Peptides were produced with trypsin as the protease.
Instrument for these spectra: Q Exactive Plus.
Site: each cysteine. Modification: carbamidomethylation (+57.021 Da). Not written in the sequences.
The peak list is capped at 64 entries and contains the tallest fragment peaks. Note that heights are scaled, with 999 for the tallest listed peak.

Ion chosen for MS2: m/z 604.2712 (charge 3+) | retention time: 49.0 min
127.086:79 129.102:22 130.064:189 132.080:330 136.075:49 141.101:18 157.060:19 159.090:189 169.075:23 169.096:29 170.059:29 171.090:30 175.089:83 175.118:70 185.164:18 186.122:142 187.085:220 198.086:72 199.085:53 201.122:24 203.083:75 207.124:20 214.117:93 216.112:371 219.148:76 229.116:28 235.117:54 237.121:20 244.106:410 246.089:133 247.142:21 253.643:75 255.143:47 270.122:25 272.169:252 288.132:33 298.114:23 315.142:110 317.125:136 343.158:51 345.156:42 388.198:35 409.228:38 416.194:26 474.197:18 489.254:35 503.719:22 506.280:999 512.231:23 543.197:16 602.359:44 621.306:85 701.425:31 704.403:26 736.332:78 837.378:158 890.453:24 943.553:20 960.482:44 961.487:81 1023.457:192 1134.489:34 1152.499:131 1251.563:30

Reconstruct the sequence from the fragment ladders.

Taking the precursor at m/z 604.2712 with its charge of 3+, we get a neutral mass of 1809.792 Da.

The y series is read from the C-terminus and starts from water plus a proton (19.018):
y1 175.118: +156.100 = R
y2 272.169: +97.051 = P
y3 409.228: +137.059 = H
y4 506.280: +97.052 = P
y5 621.306: +115.026 = D
y6 736.332: +115.026 = D
y7 837.378: +101.046 = T
y8 1023.457: +186.079 = W
y9 1152.499: +129.042 = E
y10 1251.563: +99.064 = V
Remainder from the last y ion to MH+: 559.24 = an unread stretch

From the N-terminus, the b series, with one proton (1.007) as its origin:
b2 244.106: +243.099 = tentatively D + Q, or E + N, or G + W, order unknown
b3 315.142: +71.036 = A

The complement of y 1251.563 lies 245.10 from b 315.142: tentatively M + N, order unknown

These steps get as far as [gap 243.099]A[gap 245.10]VEWTDDPHPR, leaving the gaps open.

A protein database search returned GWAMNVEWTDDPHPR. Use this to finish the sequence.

GW accounts for the 243.099 gap (calc. 243.101).
MN accounts for the 245.10 gap (calc. 245.083).
The peptide's calculated mass is 1809.789 Da.

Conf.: 0.98
Annotation: 159.090: Imm-W; 175.089: int(AM-CO); 175.118: y1; 186.122: int(NV-CO); 201.122: int(VE-CO); 203.083: int(AM); 207.124: int(PH-CO); 214.117: int(NV); 216.112: a2; 229.116: int(VE); 235.117: int(PH); 244.106: b2; 246.089: int(MN); 253.643: y4^2+; 255.143: y2-NH3; 270.122: int(WT-H2O); 272.169: y2; 288.132: int(WT); 315.142: b3; 317.125: int(AMN); 343.158: int(NVE); 345.156: int(MNV); 409.228: y3; 416.194: int(AMNV); 474.197: int(MNVE); 489.254: y4-NH3; 503.719: y8-NH3^2+; 506.280: y4; 512.231: y8^2+; 543.197: b5-NH3; 621.306: y5; 736.332: y6; 837.378: y7; 1023.457: y8; 1134.489: y9-H2O; 1152.499: y9; 1251.563: y10